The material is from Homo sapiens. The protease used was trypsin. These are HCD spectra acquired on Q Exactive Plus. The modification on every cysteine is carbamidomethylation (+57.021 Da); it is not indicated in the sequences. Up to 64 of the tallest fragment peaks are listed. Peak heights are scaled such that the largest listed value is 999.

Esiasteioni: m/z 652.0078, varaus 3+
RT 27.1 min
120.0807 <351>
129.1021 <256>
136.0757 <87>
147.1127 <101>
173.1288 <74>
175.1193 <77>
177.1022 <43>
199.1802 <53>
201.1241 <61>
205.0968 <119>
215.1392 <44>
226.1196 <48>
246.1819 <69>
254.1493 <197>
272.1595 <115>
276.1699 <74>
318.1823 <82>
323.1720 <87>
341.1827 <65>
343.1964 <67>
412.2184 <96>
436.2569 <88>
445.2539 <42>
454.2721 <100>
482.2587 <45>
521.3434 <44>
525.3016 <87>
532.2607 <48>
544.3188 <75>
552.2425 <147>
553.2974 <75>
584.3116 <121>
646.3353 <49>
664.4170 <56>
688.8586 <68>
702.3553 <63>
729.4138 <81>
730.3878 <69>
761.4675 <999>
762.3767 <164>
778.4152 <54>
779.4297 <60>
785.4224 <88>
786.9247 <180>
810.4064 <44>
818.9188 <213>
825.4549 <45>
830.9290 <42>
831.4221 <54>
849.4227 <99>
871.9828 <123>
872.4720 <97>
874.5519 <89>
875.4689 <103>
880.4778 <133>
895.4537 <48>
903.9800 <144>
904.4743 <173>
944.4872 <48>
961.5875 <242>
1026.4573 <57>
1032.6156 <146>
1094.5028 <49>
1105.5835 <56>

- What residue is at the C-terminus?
  Lysine [K].

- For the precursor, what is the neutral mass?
  1953.002 Da = 3 × (m/z − 1.00728).

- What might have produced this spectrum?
  1. FGIIM[+15.9949]RDPQTEEFKVK | near certain, 99%

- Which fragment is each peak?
  120.0807 imm(F), 129.1021 y1-H2O, 147.1127 y1, 177.1022 a2, 205.0968 b2, 246.1819 y2, 318.1823 b3, 521.3434 y4, 553.2974 y9²⁺, 646.3353 precursor-NH3³⁺, 688.8586 y11²⁺, 762.3767 y12²⁺, 779.4297 y6, 786.9247 y13-CH4SO²⁺, 810.4064 y13-NH3²⁺, 818.9188 y13²⁺, 831.4221 b7-H2O, 849.4227 b7, 875.4689 y14²⁺, 880.4778 y7, 895.4537 b15-H2O²⁺, 903.9800 y15²⁺, 904.4743 y15²⁺+i, 1105.5835 y9

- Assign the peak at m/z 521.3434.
  The ion observed at m/z 521.3434 is y4. It represents the last 4 residues (FKVK), charge 1+.

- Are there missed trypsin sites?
  2, C-terminal to R6 and K14.

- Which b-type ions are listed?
  b2, b3 and b7.